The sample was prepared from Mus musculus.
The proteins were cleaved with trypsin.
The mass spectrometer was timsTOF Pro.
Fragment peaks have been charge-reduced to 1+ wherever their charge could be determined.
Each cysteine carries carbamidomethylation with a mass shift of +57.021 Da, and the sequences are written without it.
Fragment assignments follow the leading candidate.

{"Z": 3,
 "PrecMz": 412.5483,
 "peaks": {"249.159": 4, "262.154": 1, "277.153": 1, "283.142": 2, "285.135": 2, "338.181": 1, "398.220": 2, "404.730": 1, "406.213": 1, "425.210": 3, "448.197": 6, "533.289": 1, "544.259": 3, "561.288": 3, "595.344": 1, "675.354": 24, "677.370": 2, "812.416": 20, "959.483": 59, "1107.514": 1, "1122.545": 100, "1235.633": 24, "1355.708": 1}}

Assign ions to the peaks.
1122.545 → y8
959.483 → y7
1235.633 → parent
675.354 → y5
812.416 → y6
448.197 → internal YFH
249.159 → a2
561.288 → b4
544.259 → y4-H2O
425.210 → y3
398.220 → internal FHL
285.135 → internal FH
277.153 → b2
262.154 → y2
533.289 → a4
338.181 → y5 2+
406.213 → b6 2+

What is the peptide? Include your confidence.
LYFHLHYSR, probability 0.99